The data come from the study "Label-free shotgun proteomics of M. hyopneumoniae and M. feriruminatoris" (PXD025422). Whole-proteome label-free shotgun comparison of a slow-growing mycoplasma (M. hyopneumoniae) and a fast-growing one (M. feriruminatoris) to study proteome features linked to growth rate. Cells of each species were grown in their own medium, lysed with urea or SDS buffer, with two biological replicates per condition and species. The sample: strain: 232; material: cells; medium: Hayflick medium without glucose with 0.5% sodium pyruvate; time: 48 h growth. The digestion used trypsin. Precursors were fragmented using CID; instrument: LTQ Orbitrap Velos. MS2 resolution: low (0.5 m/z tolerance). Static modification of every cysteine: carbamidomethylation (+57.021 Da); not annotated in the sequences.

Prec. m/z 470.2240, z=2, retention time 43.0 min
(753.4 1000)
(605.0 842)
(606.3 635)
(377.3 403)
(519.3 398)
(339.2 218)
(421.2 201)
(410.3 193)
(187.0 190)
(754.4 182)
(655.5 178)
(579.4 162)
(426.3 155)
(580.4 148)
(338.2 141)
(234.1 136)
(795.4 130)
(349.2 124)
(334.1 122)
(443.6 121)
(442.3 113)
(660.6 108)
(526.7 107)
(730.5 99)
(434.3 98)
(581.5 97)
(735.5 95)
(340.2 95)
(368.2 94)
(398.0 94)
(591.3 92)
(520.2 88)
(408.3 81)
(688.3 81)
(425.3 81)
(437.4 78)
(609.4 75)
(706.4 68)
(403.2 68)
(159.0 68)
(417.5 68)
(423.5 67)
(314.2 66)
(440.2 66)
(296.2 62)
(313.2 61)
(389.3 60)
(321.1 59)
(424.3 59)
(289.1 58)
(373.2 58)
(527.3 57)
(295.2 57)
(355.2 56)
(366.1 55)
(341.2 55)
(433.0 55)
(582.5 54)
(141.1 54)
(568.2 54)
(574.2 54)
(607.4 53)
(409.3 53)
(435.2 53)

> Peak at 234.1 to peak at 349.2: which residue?
Delta = 115.1; match: aspartate (D) (residue mass 115.0).

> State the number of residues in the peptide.
Peptide length = 9 residues.

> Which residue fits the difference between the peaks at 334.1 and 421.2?
The residue matching the gap of 87.1 is serine (S), residue mass 87.0.

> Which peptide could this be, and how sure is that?
GEFSGLDSK [very strong]

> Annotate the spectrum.
234.1 -> y2, 349.2 -> y3, 519.3 -> y5, 606.3 -> y6, 753.4 -> y7, 377.3 -> y7++, 187.0 -> b2, 334.1 -> b3, 421.2 -> b4, 591.3 -> b6, 706.4 -> b7, 403.2 -> b4-H2O, 688.3 -> b7-H2O, 159.0 -> a2, 520.2 -> y5 iso1, 607.4 -> y6 iso1, 754.4 -> y7 iso1

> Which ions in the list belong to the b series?
b2, b3, b4, b6 and b7.

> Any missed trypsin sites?
No missed sites.

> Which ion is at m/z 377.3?
m/z 377.3 is labelled y7++, which refers to the last 7 residues (FSGLDSK), charge 2+.

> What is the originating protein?
Probable nicotinate-nucleotide adenylyltransferase (nadD, Q600I1, Mesomycoplasma hyopneumoniae), residues 166 to 174.